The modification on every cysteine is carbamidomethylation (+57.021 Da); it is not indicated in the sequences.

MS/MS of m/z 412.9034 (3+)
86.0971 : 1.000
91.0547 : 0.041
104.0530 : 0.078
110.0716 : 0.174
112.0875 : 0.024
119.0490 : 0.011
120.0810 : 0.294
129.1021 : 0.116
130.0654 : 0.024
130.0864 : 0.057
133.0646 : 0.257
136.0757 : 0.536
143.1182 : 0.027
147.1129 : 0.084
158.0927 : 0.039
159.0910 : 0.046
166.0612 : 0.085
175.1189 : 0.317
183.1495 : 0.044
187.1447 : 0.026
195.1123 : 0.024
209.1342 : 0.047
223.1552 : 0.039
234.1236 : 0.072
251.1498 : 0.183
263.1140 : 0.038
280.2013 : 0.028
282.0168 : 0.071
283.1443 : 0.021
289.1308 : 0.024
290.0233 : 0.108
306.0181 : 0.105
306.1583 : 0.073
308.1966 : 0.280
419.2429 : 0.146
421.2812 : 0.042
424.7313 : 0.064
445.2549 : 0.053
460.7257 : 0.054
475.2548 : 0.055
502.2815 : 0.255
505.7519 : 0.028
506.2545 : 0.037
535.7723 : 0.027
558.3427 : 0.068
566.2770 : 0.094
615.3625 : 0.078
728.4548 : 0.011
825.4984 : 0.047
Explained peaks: 86.10 (imm L/I), 104.05 (imm M), 110.07 (imm H), 112.09 (imm R-17), 158.09 (y1-17), 175.12 (y1), 195.11 (int. PP), 223.16 (a2), 251.15 (b2), 289.13 (y2-17), 306.16 (y2), 308.20 (int. PPL), 419.24 (y3), 421.28 (int. PPLI), 445.25 (b4), 502.28 (y4-64), 558.34 (b5), 566.28 (y4), 615.36 (y5-64), 825.50 (y7-64)
Suggested sequence: LHPPLIM[Oxidation]LMR (firm, 99%)
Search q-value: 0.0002; Protein match: Sterol 14-demethylase (CYP51G1, Q9SAA9); Protein positions: 350-359; Protein's organism: Arabidopsis thaliana; Observed mass: 1235.688 Da

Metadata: Sample species: Arabidopsis thaliana. Experimental condition: strain: Col-0; material: roots; treatment: naphthyl acetic acid; dose: 5 µM; time: 3 days after treatment (17 days growth); medium: 0.3x Murashige and Skoog, 1% sucrose, liquid; extract: anti-GFP co-immunoprecipitation of crosslinked microsomes. Digestion protease: trypsin. The mass spectrometer was Q Exactive.